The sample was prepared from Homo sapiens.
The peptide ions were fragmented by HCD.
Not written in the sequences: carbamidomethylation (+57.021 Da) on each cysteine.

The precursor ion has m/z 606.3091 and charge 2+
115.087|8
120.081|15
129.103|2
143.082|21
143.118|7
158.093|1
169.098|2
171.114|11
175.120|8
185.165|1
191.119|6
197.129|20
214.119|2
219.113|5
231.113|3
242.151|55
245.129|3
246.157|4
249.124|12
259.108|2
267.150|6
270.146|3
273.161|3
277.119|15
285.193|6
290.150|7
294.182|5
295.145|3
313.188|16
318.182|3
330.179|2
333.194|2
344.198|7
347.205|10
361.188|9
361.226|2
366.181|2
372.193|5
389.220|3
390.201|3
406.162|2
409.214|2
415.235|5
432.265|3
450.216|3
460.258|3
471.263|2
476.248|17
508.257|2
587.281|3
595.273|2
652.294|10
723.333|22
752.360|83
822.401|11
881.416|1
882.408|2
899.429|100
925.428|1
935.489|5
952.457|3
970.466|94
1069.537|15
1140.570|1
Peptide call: AAVAFFEETAR
P(correct): 0.99
Modified residues: none; Molecular formula: C55H82N14O17; Matched intensity: 80%; Bond coverage: 9 of 10; Species: Homo sapiens; Precursor neutral mass: 1210.604 Da; Stretches of unproven order: F6-E7
Fragment matches: 115.087 is a2, 120.081 is Imm-F, 143.082 is b2, 143.118 is int AV-28, 158.093 is y1-17, 171.114 is int AV, 175.120 is y1, 191.119 is int AF-28, 219.113 is int AF, 242.151 is b3, 246.157 is y2, 249.124 is int FE-28, 259.108 is int FE-18, 267.150 is int FF-28, 277.119 is int FE, 285.193 is a4, 295.145 is int FF, 313.188 is b4, 318.182 is int VAF, 330.179 is y3-17, 347.205 is y3, 366.181 is int AFF, 389.220 is int AVAF, 406.162 is int FEE, 432.265 is a5, 450.216 is y7^2, 460.258 is b5, 476.248 is y4, 587.281 is y5-18, 752.360 is y6, 881.416 is y7-18, 882.408 is y7-17, 899.429 is y7, 952.457 is y8-18, 970.466 is y8, 1069.537 is y9, 1140.570 is y10